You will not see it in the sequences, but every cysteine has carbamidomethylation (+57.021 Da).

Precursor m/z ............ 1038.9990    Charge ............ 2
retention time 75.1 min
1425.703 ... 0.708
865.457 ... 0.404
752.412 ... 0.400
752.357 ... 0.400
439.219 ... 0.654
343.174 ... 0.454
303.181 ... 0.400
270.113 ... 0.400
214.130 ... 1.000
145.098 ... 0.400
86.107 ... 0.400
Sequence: AAAFYQALDNFISQYAQR
Chance of being right: 60%
Peak identities: {"303.18": "y2", "343.17": "b4-H2O", "752.36": "y6", "865.46": "y7", "1425.70": "y12"}

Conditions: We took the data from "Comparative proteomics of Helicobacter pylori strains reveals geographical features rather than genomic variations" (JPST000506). Recorded for this sample: organism: Helicobacter pylori. The digestion used trypsin.